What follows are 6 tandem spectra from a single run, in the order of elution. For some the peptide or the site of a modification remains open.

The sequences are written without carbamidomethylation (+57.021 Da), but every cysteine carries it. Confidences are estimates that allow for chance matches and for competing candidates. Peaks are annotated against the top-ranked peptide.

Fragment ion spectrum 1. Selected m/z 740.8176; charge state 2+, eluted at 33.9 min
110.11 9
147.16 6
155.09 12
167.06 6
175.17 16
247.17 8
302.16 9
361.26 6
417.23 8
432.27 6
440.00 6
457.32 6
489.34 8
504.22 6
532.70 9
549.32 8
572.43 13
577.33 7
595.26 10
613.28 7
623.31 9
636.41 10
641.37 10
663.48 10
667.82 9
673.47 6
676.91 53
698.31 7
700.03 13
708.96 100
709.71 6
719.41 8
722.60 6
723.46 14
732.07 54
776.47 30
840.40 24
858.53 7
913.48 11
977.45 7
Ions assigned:
- 732.07: prec-H2O²⁺
- 840.40: y8
- 175.17: y1
- 641.37: b6
- 636.41: y6
- 623.31: b6-H2O
- 110.11: imm(H)
- 532.70: y10²⁺
- 302.16: b3
- 489.34: y9²⁺
- 417.23: b4
- 698.31: b7
- 977.45: y9
- 613.28: a6
- 504.22: b5
- 432.27: y4
- 361.26: y3
Peptide: [Acetyl]-AGMDSHGFGM[Oxidation]ASVR
Confidence: moderate, 80%
Neutral mass: 1479.621 Da

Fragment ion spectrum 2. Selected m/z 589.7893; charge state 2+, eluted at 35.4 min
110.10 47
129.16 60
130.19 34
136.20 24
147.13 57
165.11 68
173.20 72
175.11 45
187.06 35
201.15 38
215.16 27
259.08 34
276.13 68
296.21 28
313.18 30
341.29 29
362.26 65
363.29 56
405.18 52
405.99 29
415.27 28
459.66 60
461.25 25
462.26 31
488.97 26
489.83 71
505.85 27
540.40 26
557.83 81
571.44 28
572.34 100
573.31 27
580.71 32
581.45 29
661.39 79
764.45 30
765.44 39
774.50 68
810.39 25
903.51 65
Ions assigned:
- 661.39: y6
- 774.50: y7
- 276.13: y2
- 903.51: b9
- 129.16: y1-H2O
- 147.13: y1
- 405.18: b4
- 580.71: prec-H2O²⁺
Peptide: M[Oxidation]SGILNGVDEK
Confidence: very weak, 25%
Other contenders: IM[Dioxidation]QQLAEEGK, very weak, 20%
Different peptides fit this precursor.
Neutral mass: 1177.564 Da

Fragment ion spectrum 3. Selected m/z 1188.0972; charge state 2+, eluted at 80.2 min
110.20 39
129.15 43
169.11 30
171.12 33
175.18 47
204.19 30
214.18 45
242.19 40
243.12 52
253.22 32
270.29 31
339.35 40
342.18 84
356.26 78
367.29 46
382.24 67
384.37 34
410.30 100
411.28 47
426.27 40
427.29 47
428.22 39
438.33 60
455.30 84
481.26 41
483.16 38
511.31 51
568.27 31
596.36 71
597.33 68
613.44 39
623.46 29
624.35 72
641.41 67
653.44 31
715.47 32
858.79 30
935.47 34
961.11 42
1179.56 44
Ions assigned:
- 455.30: b5
- 356.26: b4
- 624.35: b6-NH3
- 596.36: y5
- 641.41: b6
- 438.33: b5-NH3
- 427.29: a5
- 367.29: y3
- 214.18: a3
- 129.15: y1-H2O
- 961.11: y16²⁺
- 242.19: b3
- 110.20: imm(H)
- 613.44: a6
- 935.47: y8
- 171.12: b2
- 204.19: y2
- 623.46: b6-H2O
Peptide: LGANVWPLNTVQFSN[Deamidated]HTQYGK
Confidence: moderate, 65%
Other contenders: LGANVWPLNTVQFSNHTQYGK selected as M+1, very weak, 10%; LGANVWPLNTVQFSNHTQ[Deamidated]YGK, very weak, 5%
Deamidation and a 13C precursor both add about 1 Da.
Neutral mass: 2374.180 Da

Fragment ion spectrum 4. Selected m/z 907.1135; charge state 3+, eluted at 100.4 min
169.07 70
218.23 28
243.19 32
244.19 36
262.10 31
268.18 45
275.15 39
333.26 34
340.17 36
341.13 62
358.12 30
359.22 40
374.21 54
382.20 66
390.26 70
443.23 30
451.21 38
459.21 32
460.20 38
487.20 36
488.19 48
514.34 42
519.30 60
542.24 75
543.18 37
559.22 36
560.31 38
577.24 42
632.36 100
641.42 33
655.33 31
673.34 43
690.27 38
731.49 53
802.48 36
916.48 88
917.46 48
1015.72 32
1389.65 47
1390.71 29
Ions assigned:
- 632.36: y6
- 916.48: y9
- 390.26: y4
- 341.13: b3-H2O
- 519.30: y5
- 731.49: y7
- 488.19: b4-H2O
- 917.46: y9 iso1
- 1389.65: y14
- 673.34: b6-NH3
- 577.24: b5
- 359.22: b3
- 690.27: b6
- 802.48: y8
- 244.19: b2
- 1015.72: y20²⁺
- 1390.71: y14 iso1
- 218.23: y2
Peptide: ENN[Deamidated]FALPAVNCVGTDSINAVLETAAK
Confidence: weak, 55%
Other contenders: EN[Deamidated]NFALPAVNCVGTDSINAVLETAAK, very weak, 15%
The peaks do not settle the modification site.
Neutral mass: 2718.319 Da

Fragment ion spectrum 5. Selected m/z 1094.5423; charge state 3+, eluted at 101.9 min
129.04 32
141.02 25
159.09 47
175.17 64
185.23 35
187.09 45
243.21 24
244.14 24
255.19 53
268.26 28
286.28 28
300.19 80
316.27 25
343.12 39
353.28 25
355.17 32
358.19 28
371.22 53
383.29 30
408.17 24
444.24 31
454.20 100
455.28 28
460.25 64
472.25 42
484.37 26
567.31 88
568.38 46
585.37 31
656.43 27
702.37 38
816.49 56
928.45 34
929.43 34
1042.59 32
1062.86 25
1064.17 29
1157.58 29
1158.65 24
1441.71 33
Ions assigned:
- 454.20: b5-H2O
- 567.31: b6-H2O
- 300.19: b3
- 460.25: y4
- 175.17: y1
- 816.49: y7
- 371.22: b4
- 159.09: a2
- 187.09: b2
- 472.25: b5
- 702.37: y6
- 928.45: y17²⁺
- 1042.59: y9
- 585.37: b6
- 1157.58: y10
- 656.43: b7
- 353.28: b4-H2O
- 1158.65: y10 iso1
Peptide: N[Deamidated]ALATLAQDQEASLGDNKPADDLLNLEGLDR
Confidence: strong, 90%
Elemental formula: C137H225N39O54
Neutral mass: 3280.605 Da
Stretches of unproven order: N1-A2, Q8-L14, G15-D21, L26-E27, G28-D30

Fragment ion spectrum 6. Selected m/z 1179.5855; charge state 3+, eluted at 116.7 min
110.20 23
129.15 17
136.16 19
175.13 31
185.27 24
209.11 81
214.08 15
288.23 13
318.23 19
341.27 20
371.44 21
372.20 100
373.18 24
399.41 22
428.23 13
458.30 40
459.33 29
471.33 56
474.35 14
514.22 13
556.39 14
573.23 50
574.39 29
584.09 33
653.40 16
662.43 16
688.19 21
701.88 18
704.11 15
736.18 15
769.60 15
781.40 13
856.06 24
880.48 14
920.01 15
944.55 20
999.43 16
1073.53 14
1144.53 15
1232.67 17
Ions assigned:
- 372.20: b3
- 209.11: b2
- 471.33: b4
- 573.23: y5
- 458.30: y4
- 584.09: b5
- 175.13: y1
- 856.06: b15²⁺
- 373.18: b3 iso1
- 110.20: imm(H)
- 688.19: y6
- 944.55: b8
- 136.16: imm(Y)
- 1232.67: y21²⁺
- 1144.53: b10
- 1073.53: b9
- 556.39: y5-NH3 or a5
- 288.23: y2
Peptide: AHYVLM[Oxidation]NVEAPQEVIDELETTFRFN[Deamidated]DAVIR
Confidence: moderate, 70%
Other contenders: AHYVLM[Oxidation]NVEAPQ[Deamidated]EVIDELETTFRFNDAVIR, very weak, 5%
The peaks do not settle the modification site.
Neutral mass: 3535.735 Da

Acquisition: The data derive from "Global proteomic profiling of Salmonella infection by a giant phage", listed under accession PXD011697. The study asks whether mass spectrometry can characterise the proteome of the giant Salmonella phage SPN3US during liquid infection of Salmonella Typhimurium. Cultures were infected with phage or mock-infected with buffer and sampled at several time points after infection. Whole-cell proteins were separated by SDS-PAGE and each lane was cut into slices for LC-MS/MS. Sample conditions: organism: Salmonella enterica serovar Typhimurium; material: cells; medium: M9CA medium with glucose. Enzymatic digestion was performed using trypsin. Tandem mass spectra were obtained on Orbitrap Fusion Lumos. The fragment scans are low resolution (about ±0.5 m/z).